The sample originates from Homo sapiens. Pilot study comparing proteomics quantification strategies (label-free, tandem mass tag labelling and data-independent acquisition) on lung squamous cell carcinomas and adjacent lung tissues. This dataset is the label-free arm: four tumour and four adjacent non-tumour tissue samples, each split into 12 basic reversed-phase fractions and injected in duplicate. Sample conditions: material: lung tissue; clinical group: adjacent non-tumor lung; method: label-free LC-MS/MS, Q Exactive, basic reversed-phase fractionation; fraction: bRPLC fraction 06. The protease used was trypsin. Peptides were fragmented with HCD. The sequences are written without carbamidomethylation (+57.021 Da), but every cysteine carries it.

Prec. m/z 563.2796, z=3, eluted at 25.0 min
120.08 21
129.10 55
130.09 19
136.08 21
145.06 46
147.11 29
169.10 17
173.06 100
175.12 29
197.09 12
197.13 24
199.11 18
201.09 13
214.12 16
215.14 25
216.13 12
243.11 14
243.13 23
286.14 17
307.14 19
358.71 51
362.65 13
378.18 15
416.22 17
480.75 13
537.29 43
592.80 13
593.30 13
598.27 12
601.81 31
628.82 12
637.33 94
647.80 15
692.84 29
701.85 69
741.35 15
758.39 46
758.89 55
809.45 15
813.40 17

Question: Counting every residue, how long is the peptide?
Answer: 13 residues long.

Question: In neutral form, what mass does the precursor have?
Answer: 1686.817 Da, the result of (m/z minus 1.00728) times 3.

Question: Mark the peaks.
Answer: 175.12: y1, 358.71: y5++, 416.22: y6++, 480.75: y7++, 537.29: y8++, 601.81: y9++, 637.33: y10++, 701.85: y11++, 758.39: y12++, 173.06: b1, 286.14: b2, 592.80: y9-H2O++, 628.82: y10-NH3++, 692.84: y11-H2O++, 145.06: a1, 201.09: int EA, 215.14: int LE-CO, 243.13: int LE, 593.30: y9-H2O++ 13C, 758.89: y12++ 13C

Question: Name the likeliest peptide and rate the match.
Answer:
1) (+43.01)-ELEAELEDERKQR (0.99)

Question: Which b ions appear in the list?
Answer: b1 and b2.